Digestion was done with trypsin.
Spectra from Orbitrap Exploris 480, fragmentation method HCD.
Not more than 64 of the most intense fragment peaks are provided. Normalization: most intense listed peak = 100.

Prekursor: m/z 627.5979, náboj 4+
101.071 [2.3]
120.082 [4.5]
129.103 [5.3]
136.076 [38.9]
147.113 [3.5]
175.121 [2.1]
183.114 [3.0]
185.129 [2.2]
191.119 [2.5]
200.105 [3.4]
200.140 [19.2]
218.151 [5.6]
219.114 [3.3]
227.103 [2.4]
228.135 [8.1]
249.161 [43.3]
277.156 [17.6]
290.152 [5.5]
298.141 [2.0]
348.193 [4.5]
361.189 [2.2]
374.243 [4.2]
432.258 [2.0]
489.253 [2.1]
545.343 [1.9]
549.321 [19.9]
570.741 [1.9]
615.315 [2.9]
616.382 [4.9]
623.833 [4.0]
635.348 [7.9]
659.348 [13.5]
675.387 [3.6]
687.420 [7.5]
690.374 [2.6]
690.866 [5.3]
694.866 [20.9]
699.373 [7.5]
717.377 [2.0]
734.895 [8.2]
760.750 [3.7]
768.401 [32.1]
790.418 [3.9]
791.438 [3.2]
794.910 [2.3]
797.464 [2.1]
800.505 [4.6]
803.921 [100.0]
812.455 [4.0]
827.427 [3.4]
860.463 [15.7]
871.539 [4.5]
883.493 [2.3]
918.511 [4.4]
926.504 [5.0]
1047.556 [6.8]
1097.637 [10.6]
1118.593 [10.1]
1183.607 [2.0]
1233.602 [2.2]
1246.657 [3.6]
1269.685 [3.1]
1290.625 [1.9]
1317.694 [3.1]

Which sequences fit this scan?
NLADGKVEVLAQGDPEALAALKER - 0.99

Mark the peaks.
175.121 -> y1, 432.258 -> y3, 545.343 -> y4, 616.382 -> y5, 687.420 -> y6, 800.505 -> y7, 871.539 -> y8, 1097.637 -> y10, 549.321 -> y10 2+, 1269.685 -> y12, 635.348 -> y12 2+, 699.373 -> y13 2+, 734.895 -> y14 2+, 791.438 -> y15 2+, 760.750 -> y22 3+, 228.135 -> b2, 827.427 -> b8, 926.504 -> b9, 690.374 -> y13-H2O 2+, 690.866 -> y13-NH3 2+, 200.140 -> a2, 298.141 -> internal-PEA, 101.071 -> Imm-Q
Probably co-isolated: YLAFAAQAEKDGMIGVAK/3 at m/z 628.34, with 147.113 -> y1, 218.151 -> y2, 277.156 -> b2, 348.193 -> b3, 374.243 -> y4, 675.387 -> y7, 790.418 -> y8, 918.511 -> y9, 1047.556 -> y10, 1118.593 -> y11, 1246.657 -> y12, 1317.694 -> y13